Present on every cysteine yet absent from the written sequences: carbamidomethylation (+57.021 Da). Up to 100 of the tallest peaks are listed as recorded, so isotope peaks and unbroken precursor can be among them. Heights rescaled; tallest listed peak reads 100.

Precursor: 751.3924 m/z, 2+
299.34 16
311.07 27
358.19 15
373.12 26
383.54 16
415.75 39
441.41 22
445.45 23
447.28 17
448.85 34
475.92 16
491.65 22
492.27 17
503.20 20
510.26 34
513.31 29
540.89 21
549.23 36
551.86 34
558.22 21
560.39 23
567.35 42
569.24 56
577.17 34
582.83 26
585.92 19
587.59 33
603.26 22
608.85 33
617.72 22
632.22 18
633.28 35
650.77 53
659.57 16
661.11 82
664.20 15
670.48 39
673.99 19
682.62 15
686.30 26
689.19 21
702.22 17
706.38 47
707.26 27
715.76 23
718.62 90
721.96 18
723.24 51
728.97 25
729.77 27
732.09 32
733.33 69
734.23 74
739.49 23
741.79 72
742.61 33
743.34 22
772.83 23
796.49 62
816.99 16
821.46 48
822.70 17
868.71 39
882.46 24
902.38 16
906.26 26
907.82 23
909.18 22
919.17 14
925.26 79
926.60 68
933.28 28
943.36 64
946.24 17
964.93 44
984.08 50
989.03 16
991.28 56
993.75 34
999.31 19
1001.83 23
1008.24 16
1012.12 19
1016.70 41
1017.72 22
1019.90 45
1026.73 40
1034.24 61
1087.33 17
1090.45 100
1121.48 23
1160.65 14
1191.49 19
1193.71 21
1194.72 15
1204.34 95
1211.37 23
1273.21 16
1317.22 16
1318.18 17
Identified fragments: 569.24 y5; 796.49 y7; 943.36 y8; 1090.45 y9; 1204.34 y10; 715.76 y12++; 706.38 b6; 933.28 b8; 689.19 b6-NH3; 707.26 b6 13C
Proposed peptide: ALINFM[Oxidation]NITGTYK (prob. 99%)
Mods: oxidation on M6
Chemical formula: C68H108N16O20S
Precursor mass error: +3.7 ppm
Explained intensity: 16%
Protein: Tetratricopeptide TPR_2 repeat protein (Amuc_0544, B2UP12)
Residues: 963-975
Taxon: Akkermansia muciniphila

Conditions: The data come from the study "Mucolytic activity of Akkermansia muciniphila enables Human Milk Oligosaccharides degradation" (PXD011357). Taxonomy: Akkermansia muciniphila ATCC BAA-835. The study asks whether Akkermansia muciniphila can grow on human milk and degrade human milk oligosaccharides using its mucin-degrading enzymes. Label-free proteomics compared cells grown in basal medium with purified mucin (15 h) against cells grown with 10% human milk (48 h), with 4 biological replicates each and each gel lane cut into three slices. Cell pellets lysed in SDS/DTT buffer by sonication; 40 µg protein run on a Bis-Tris gel, each lane cut into 3 slices, in-gel trypsin digestion; nLC-MS/MS on LTQ-Orbitrap XL, MaxQuant label-free quantification. Sample details: strain: Muc T (ATCC BAA-835); material: cells; genotype: wild type; medium: basal medium with 0.5% purified mucin; time: 15 h. The digest was prepared with trypsin. The fragmentation method was CID. Fragment tolerance: 0.5 m/z.